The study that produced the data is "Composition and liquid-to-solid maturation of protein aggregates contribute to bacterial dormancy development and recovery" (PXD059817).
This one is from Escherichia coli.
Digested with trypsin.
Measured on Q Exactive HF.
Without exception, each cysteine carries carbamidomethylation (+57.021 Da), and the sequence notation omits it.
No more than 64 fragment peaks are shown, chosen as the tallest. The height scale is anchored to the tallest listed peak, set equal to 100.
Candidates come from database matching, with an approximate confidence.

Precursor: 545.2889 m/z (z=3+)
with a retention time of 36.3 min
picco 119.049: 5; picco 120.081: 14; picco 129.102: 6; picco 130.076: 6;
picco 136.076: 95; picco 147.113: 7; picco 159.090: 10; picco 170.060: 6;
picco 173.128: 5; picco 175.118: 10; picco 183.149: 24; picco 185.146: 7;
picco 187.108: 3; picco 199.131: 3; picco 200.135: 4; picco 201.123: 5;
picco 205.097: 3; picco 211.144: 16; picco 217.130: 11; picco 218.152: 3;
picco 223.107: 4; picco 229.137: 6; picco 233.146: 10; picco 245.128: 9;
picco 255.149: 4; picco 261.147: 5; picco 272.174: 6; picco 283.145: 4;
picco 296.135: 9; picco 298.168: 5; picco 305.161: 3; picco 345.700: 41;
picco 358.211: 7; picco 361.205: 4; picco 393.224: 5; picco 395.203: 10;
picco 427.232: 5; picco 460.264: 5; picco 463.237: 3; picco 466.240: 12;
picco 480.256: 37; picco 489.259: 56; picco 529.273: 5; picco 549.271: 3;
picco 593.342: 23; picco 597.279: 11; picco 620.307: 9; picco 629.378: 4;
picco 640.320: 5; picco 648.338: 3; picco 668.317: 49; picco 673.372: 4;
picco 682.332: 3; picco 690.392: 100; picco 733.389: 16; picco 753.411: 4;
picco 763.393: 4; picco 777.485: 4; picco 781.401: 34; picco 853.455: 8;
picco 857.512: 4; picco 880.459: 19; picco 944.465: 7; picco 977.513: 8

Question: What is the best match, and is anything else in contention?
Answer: SAHVAMALYPLSAFR
Est. probability: 0.99

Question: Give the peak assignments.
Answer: 690.392 = y6, 136.076 = immonium Y, 668.317 = b7, 345.700 = y6^2+, 480.256 = y4, 781.401 = b8, 593.342 = y5, 120.081 = immonium F, 466.240 = b5, 597.279 = b6, 175.118 = y1, 395.203 = b4, 296.135 = b3, 853.455 = y7, 944.465 = b9, 173.128 = internal LS-28, 393.224 = y3, 201.123 = internal LS, 640.320 = a7, 427.232 = y7^2+, 753.411 = a8, 673.372 = y6-17, 763.393 = b8-18, 305.161 = y2-17
Further peaks fit a co-eluting peptide: LPFICELAK/2 at m/z 545.80, with 147.113 = y1, 211.144 = b2, 358.211 = b3, 620.307 = y5, 733.389 = y6, 880.459 = y7, 977.513 = y8